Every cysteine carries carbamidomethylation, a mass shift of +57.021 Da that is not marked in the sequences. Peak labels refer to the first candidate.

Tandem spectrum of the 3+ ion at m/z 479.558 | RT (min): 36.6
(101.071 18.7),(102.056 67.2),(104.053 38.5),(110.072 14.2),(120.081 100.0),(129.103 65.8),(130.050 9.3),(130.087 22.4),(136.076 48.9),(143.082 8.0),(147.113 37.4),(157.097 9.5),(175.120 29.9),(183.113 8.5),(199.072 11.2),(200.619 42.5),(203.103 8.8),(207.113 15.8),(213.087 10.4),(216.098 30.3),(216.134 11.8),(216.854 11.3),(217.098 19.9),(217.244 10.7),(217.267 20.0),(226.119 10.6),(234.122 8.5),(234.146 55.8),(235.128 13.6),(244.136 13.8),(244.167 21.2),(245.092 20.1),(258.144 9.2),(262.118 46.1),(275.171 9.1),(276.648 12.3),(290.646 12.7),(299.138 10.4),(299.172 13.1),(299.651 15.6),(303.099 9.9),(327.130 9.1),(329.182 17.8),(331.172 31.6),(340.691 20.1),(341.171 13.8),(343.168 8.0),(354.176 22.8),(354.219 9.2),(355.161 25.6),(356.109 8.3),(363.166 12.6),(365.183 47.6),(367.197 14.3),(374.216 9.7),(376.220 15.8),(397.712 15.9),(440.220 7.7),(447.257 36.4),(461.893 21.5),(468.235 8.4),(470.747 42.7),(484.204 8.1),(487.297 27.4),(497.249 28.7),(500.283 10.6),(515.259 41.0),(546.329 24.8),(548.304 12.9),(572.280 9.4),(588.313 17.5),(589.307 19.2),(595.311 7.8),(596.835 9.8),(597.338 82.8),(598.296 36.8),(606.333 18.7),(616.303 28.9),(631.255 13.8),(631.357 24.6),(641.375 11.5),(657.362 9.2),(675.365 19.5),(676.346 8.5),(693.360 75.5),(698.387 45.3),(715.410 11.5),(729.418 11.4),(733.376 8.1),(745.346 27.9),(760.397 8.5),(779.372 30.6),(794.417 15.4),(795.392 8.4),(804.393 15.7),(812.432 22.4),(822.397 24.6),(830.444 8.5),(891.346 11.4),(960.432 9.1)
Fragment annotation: 147.113 is y1 +K, 275.171 is y2 +Q, 376.220 is y3 +T, 447.257 is y4 +A, 546.329 is y5 +V, 675.365 is y6 +E, 468.235 is y8(2+) +EM, 631.255 is b5, 891.346 is b7 +ME, 129.103 is y1-H2O, 130.087 is y1-NH3, 258.144 is y2-NH3, 657.362 is y6-H2O, 329.182 is y6-H2O(2+), 226.119 is b2-H2O, 355.161 is b3-H2O, 484.204 is b4-H2O, 216.134 is a2, 101.071 is imm. Q, 102.056 is imm. E, 104.053 is imm. M
Peptide: DKEEEMEVATQK 99%
Chemical formula: C58H97N15O25S
Bond coverage: 8 of 11
Protein: Serine/threonine-protein kinase MRCK beta (CDC42BPB, Q9Y5S2)
Precursor neutral mass: 1435.652 Da
Order not fixed by the main ion series: D1-E4
Likely also present: SRSPSTESQLMSK/3 at m/z 479.91, with 234.146 is y2, 331.172 is b3, 365.183 is y3, 515.259 is b5, 606.333 is y5, 616.303 is b6, 693.360 is y6, 745.346 is b7

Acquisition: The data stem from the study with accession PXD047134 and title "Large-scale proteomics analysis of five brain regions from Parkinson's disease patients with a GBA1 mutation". Source species: Homo sapiens. The digesting enzyme was trypsin. Acquisition details: instrument Q Exactive HF, fragmentation HCD.